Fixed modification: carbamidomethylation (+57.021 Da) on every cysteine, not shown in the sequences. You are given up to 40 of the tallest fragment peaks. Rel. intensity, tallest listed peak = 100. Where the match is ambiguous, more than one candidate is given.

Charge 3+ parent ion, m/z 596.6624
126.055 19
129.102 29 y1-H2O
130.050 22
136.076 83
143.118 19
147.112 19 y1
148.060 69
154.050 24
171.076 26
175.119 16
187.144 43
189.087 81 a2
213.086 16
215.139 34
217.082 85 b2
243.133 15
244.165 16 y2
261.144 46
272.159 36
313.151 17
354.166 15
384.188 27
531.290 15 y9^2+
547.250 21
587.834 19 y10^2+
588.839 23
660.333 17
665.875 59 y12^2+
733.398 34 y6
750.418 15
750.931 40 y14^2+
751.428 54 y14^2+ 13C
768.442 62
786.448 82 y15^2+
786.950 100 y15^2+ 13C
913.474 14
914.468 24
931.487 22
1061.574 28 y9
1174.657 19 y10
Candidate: SEAGLGVITNLGERFPK
Posterior probability: 99%
Theoretical neutral mass: 1786.9577 Da
Precursor error: +4.3 ppm
Bond coverage: 8 of 16
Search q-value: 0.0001

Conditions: The sample: organism: Synechococcus; treatment: cyanophage infection. The digestion used trypsin. Instrument: Q Exactive (fragmentation by HCD).